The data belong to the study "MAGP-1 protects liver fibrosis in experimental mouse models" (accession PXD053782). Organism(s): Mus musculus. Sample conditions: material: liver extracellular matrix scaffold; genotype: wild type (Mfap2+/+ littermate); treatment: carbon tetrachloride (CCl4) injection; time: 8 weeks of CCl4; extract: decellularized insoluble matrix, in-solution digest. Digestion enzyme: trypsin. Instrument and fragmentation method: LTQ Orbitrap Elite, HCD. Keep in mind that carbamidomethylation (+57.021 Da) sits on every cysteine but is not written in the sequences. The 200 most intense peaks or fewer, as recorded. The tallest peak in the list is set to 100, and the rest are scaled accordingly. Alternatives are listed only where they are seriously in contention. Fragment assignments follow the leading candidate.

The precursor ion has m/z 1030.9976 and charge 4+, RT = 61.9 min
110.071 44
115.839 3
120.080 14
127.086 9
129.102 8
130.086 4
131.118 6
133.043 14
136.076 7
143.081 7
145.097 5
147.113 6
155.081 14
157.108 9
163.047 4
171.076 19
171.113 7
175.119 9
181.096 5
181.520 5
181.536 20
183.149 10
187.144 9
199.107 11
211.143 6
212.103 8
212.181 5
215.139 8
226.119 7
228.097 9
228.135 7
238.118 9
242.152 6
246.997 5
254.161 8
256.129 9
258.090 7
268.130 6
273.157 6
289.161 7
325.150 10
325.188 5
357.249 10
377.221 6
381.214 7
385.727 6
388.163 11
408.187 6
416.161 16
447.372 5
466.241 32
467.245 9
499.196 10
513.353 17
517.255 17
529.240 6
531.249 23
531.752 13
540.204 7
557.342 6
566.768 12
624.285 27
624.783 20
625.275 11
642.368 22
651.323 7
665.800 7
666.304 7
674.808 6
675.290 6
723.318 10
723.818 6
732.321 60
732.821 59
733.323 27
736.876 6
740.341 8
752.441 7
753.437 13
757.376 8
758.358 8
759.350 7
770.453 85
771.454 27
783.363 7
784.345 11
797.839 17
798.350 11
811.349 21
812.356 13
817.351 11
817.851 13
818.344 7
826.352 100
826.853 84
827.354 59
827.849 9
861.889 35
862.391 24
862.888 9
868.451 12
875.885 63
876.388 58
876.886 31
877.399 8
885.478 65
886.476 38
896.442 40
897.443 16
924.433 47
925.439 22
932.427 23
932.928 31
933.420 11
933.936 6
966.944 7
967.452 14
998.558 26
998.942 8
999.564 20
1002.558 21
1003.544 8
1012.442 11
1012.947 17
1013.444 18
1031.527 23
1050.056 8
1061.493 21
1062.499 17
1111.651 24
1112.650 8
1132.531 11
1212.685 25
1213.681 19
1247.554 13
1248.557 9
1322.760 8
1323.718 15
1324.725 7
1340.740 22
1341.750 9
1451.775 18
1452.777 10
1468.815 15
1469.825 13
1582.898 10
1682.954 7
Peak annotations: y1 (147.113); y3 (357.249); y4 (513.353); y6 (770.453); y6^2 (385.727); y7 (885.478); y8 (998.558); y9 (1111.651); y10 (1212.685); y11 (1340.740); y12 (1468.815); y14 (1682.954); b2 (254.161); b4 (466.241); b7 (651.323); b8 (811.349); b9 (924.433); b10 (1061.493); b10^2 (531.249); b11 (1132.531); b11^2 (566.768); b12 (1247.554); b12^2 (624.285); b13^2 (674.808); b14^2 (732.321); b15^2 (797.839); b16^2 (826.352); b17^2 (875.885); b18^2 (932.427); b19^2 (1012.442); b19^3 (675.290); y1-H2O (129.102); y1-NH3 (130.086); y6-H2O (752.441); y6-NH3^2 (377.221); y7-NH3 (868.451); y11-NH3 (1323.718); y12-NH3 (1451.775); b13-H2O^2 (665.800); b14-H2O^2 (723.318); b16-H2O^2 (817.351); a9 (896.442); int. PT-CO (171.113); int. PT-H2O (181.096); int. PI-CO (183.149); int. TL-CO (187.144); int. PT (199.107); int. PI (211.143); int. TL (215.139); int. PTG-H2O (238.118); int. LQ (242.152); int. PTG (256.129); int. CP (258.090); int. GGCL (388.163); int. CPTG (416.161); imm(H) (110.071); imm(C(cam)) (133.043); b4 isotope (467.245); b10^2 isotope (531.752); b12^2 isotope (624.783); b13-H2O^2 isotope (666.304); b14-H2O^2 isotope (723.818); b14^2 isotope (732.821); b14^2 2nd isotope (733.323); y6 isotope (771.454); b8 isotope (812.356); b16-H2O^2 isotope (817.851); b16^2 isotope (826.853); b16^2 2nd isotope (827.354); b16^2 3rd isotope (827.849); b17^2 isotope (876.388); b17^2 2nd isotope (876.886); y7 isotope (886.476); a9 isotope (897.443); b9 isotope (925.439); b18^2 isotope (932.928); y8 isotope (999.564); b19^2 isotope (1012.947); b19^2 2nd isotope (1013.444); b10 isotope (1062.499); y9 isotope (1112.650); y10 isotope (1213.681); b12 isotope (1248.557); y11-NH3 isotope (1324.725); y11 isotope (1341.750); y12-NH3 isotope (1452.777); y12 isotope (1469.825)
Top candidate: RPPDAGGCLHADTDMGVLCPTGCTLQQTLLN[+0.9840]QERPIK
How sure: high
Other possibilities: nothing close
Modified residues: deamidation on N31
Chemical formula: C171H282N52O58S4
Monoisotopic mass: 4119.9598 Da
Mass error: +0.4 ppm
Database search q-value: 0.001